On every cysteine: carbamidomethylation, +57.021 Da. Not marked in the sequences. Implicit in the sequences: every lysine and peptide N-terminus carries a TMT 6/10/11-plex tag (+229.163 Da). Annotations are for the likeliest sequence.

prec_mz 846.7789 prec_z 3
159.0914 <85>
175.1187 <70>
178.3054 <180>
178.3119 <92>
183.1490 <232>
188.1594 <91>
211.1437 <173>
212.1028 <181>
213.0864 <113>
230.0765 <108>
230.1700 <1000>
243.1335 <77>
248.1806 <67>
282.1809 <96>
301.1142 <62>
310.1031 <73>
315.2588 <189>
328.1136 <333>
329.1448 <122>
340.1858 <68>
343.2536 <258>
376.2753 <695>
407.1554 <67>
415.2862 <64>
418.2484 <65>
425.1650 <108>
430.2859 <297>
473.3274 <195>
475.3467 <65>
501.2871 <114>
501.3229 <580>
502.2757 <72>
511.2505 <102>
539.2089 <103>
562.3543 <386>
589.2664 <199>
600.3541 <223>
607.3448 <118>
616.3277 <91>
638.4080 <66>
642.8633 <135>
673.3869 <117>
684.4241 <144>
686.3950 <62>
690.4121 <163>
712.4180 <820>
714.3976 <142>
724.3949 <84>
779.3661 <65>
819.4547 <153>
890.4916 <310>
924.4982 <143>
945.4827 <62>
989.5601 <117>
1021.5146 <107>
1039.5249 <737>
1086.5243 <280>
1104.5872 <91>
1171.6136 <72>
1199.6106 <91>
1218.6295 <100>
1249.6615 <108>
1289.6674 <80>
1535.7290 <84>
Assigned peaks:
159.09  imm. W
183.15  internal PL-28
211.14  internal PL
212.10  internal PN
213.09  internal PD
230.08  internal ND
230.17  tag ion
282.18  internal PLA
301.11  internal AND
315.26  a1
328.11  internal PDD
329.14  internal NDV
343.25  b1
376.28  y1
425.17  internal PDDP
430.29  b2
473.33  a3
501.32  b3
511.25  internal PLAND
539.21  internal PNPDD
562.35  y2
673.39  y3-17
684.42  a5
690.41  y3
712.42  b5
819.45  y4
890.49  y5
924.50  b7
989.56  y6
1021.51  b8-18
1039.52  b8
1104.59  y7
1218.63  y8
1249.66  b10
1289.67  y9
Likeliest peptide: LSAPNPDDPLANDVAEQWK (confidence 99%)
Elemental formula: C107[13C]8H178N26[15N]2O36
Calculated monoisotopic mass: 2537.3168 Da
Explained intensity: 75%
Cleavages seen: 15 of 18
Taxon: Mus musculus
Measured neutral mass: 2537.315 Da
Termini: one end was not made by the enzyme
Residues whose order the peaks leave open: P4-N5, P6-D7, P9-L10

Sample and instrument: Biological source: Mus musculus. Gnotobiotic mice were colonized with a bacterial consortium, a fungal consortium, both, or kept germ-free to study how gut fungi change the host proteome. Jejunal tissue was analysed with TMT 6-plex labelling, with several samples mixed in each run. Sample conditions: material: jejunal tissue. The digesting enzyme was trypsin. Note that the data were acquired on Orbitrap Fusion Lumos with HCD fragmentation.